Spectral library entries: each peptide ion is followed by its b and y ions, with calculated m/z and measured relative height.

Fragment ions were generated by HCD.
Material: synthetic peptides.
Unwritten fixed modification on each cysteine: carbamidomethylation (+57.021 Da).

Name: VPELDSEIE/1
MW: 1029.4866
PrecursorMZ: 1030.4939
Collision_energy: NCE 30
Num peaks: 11
148.060 4 y1
197.128 39 b2
261.145 12 y2
326.171 84 b3
439.255 40 b4
554.282 87 b5
641.314 27 b6
705.330 9 y6
770.357 100 b7
883.441 37 b8
931.425 33 y8

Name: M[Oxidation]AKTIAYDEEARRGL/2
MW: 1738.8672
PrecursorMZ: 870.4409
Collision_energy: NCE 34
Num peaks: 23
219.080 9 b2
345.224 11 y3
347.175 7 b3
415.728 9 y7^2
448.222 9 b4
501.326 3 y4
572.363 25 y5
590.291 6 y10^2
632.344 5 b6
646.833 11 y11^2
697.357 7 y12^2
701.405 11 y6
761.405 18 y13^2
776.383 4 b13^2
795.407 4 b7
796.923 36 y14^2
830.448 100 y7
910.434 7 b8
945.475 5 y8
1108.538 8 y9
1179.575 24 y10
1292.659 11 y11
1393.707 11 y12

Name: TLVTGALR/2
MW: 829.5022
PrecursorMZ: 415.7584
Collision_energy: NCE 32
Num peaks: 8
175.119 30 y1
215.139 58 b2
288.203 5 y2
314.207 2 b3
416.262 66 y4
517.309 65 y5
616.378 100 y6
729.462 4 y7

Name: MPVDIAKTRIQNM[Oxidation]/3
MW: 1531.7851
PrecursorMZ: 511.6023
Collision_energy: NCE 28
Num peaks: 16
166.053 13 y1
229.101 2 b2
280.096 4 y2
328.169 2 b3
443.196 2 b4
453.745 1 y7^2
489.263 2 y8^2
545.805 5 y9^2
603.319 15 y10^2
627.355 3 b11^2
652.853 20 y11^2
684.377 6 b12^2
701.380 100 y12^2
778.388 4 y6
906.483 3 y7
977.520 2 y8

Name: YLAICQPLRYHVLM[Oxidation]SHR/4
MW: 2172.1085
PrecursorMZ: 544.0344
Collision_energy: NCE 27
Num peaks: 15
175.119 3 y1
277.155 16 b2
348.192 4 b3
379.703 1 y6^2
399.210 1 y3
546.245 2 y4
571.621 19 y13^3
609.315 17 y14^3
632.994 100 y15^3
659.329 6 y5
670.689 18 y16^3
712.883 18 y11^2
758.398 3 y6
776.912 7 y12^2
856.927 15 y13^2